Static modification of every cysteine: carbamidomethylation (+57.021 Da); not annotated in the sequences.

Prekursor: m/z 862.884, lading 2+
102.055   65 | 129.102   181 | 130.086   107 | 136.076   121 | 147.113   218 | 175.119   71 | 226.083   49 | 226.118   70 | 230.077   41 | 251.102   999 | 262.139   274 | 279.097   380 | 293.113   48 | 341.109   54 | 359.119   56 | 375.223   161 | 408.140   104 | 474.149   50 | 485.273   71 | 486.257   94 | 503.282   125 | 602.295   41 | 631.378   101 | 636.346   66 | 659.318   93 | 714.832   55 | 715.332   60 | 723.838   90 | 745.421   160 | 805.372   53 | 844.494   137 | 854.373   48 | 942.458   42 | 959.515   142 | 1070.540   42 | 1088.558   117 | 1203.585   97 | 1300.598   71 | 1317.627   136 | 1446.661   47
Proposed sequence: DYENDEDVNKQLDK
P(correct): 99%
Calculated mass: 1723.7537 Da | Intensity explained: 94% | Bonds covered: 13 of 13 | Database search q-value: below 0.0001 | Observed mass: 1723.753 Da | Order taken from the database: none
Marked peaks: 147.113 -> y1, 262.139 -> y2, 375.223 -> y3, 503.282 -> y4, 631.378 -> y5, 745.421 -> y6, 844.494 -> y7, 959.515 -> y8, 1088.558 -> y9, 1203.585 -> y10, 602.295 -> y10²⁺, 1317.627 -> y11, 659.318 -> y11²⁺, 1446.661 -> y12, 723.838 -> y12²⁺, 805.372 -> y13²⁺, 279.097 -> b2, 408.140 -> b3, 129.102 -> y1-H2O, 130.086 -> y1-NH3, 485.273 -> y4-H2O, 486.257 -> y4-NH3, 1070.540 -> y9-H2O, 1300.598 -> y11-NH3, 714.832 -> y12-H2O²⁺, 715.332 -> y12-NH3²⁺, 251.102 -> a2, 854.373 -> parent-NH3²⁺, 230.077 -> internal-ND, 293.113 -> internal-YE, 341.109 -> internal-END-H2O, 359.119 -> internal-END, 474.149 -> internal-NDED, 102.055 -> immonium E, 136.076 -> immonium Y

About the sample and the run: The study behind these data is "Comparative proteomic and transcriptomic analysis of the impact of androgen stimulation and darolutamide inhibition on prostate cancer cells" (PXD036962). Origin (species): Homo sapiens. The sample: strain: VCaP; material: prostate cancer cell line. Peptides were generated by digestion with trypsin. Acquisition details: instrument Q Exactive Plus, fragmentation HCD.